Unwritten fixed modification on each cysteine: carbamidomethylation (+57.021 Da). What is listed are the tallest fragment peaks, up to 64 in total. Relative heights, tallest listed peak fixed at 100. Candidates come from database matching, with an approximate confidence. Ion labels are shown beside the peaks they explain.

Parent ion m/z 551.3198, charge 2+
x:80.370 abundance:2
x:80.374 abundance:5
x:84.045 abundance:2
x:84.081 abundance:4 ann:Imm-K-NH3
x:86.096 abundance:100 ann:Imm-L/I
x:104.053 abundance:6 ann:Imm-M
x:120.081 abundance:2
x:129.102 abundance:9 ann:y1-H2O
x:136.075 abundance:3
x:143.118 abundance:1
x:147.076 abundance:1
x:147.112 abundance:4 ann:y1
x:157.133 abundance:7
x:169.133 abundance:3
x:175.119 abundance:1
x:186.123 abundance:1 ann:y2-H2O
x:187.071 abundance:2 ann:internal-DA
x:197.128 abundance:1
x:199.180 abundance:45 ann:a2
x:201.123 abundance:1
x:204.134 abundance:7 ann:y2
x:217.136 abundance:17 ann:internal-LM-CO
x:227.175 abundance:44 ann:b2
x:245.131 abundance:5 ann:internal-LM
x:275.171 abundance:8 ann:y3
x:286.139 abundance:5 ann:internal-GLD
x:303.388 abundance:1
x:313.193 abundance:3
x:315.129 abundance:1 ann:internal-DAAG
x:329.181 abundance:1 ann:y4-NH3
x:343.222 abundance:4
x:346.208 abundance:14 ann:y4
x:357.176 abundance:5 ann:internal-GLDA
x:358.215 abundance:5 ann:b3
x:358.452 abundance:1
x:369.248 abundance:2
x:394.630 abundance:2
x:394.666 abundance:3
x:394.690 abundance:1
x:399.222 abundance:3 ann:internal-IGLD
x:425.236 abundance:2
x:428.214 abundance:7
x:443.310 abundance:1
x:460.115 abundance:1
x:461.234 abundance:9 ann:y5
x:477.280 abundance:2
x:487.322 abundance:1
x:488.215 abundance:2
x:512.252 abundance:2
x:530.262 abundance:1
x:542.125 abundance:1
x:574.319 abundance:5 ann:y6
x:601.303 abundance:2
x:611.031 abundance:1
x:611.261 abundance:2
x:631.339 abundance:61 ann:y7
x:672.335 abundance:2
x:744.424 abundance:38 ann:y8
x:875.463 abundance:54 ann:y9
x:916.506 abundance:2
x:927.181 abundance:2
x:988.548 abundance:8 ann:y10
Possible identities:
1. ILMIGLDAAGK | 0.70
2. ILMLGLDAAGK | 0.30
Observed mass: 1100.625 Da

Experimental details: The origin of the sample is Schistosoma mansoni. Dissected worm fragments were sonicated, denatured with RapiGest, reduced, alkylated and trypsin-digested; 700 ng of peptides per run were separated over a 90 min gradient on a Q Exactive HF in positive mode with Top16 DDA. The sample: material: esophageal fragment of adult worm; time: adult, 45 days after mouse infection. The digesting enzyme was trypsin. Instrument = Q Exactive HF.